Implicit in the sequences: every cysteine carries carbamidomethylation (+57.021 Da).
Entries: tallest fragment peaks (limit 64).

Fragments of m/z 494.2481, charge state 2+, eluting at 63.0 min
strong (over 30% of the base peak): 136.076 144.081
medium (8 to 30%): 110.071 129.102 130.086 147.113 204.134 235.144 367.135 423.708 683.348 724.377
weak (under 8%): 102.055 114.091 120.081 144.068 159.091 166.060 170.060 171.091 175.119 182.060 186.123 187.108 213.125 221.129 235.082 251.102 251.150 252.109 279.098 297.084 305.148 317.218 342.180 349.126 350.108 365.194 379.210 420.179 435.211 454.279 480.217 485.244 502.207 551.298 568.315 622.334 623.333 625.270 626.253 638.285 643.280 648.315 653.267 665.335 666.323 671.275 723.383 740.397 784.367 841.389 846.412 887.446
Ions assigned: 147.11 -> y1, 204.13 -> y2, 317.22 -> y3, 454.28 -> y4, 568.32 -> y5, 683.35 -> y6, 342.18 -> y6++, 846.41 -> y7, 423.71 -> y7++, 305.15 -> b2, 420.18 -> b3, 671.28 -> b5, 784.37 -> b6, 841.39 -> b7, 129.10 -> y1-H2O, 130.09 -> y1-NH3, 186.12 -> y2-H2O, 187.11 -> y2-NH3, 551.30 -> y5-NH3, 665.34 -> y6-H2O, 666.32 -> y6-NH3, 653.27 -> b5-H2O, 114.09 -> a1, 643.28 -> a5, 485.24 -> p-H2O++, 251.10 -> internal YD-CO, 251.15 -> internal HL, 252.11 -> internal NH, 279.10 -> internal YD, 365.19 -> internal NHL, 367.14 -> internal DNH, 480.22 -> internal DNHL, 110.07 -> imm H, 136.08 -> imm Y
Match: (fo)-LYDNHLGK
Conf.: 80%
Also possible: nothing close
Precursor neutral mass: 986.482 Da

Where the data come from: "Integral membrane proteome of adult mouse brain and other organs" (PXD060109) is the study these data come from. The sample was taken from Mus musculus. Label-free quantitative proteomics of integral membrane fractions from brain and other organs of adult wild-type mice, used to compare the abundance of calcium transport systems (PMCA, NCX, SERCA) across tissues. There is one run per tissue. Conditions of this sample: genotype: wild type; material: heart; extract: integral membrane fraction (carbonate-extracted); time: adult. enzyme=trypsin.